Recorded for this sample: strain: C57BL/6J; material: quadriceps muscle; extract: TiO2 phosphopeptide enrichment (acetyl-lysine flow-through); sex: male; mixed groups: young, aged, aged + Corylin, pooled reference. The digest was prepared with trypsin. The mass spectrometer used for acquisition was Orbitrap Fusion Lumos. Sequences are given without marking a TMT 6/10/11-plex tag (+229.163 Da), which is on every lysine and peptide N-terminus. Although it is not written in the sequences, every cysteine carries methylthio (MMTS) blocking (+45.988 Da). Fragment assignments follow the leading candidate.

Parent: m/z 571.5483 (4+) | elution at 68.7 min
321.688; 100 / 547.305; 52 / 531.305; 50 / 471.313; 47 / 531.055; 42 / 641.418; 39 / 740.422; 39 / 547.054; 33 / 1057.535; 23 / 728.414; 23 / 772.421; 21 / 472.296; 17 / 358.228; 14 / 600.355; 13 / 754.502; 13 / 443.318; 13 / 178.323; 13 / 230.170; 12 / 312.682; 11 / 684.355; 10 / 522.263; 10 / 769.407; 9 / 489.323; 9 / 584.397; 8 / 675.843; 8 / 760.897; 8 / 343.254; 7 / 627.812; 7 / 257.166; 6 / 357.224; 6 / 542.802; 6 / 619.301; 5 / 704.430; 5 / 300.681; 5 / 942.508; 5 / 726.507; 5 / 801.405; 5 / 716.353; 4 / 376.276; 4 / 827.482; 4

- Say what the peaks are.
  b2 +AG: 358.228
b3 +L: 471.313
b4 +L: 584.397
b5 +G: 641.418
b6 +L: 754.502
b12++: 772.421
y3-H3PO4: 357.224
y4-H3PO4++: 257.166
y5-H3PO4++: 321.688
y11-H3PO4++: 716.353
y13-H3PO4++: 801.405
a3: 443.318
a6: 726.507
prec-H3PO4++++: 547.054
intact tag: 230.170
prec-H3PO4++++ M+1: 547.305

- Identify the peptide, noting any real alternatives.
  AGLLGLLEEM(+15.99)RDERLS(+79.97)R
Estimated probability: 0.99
Next best: nothing close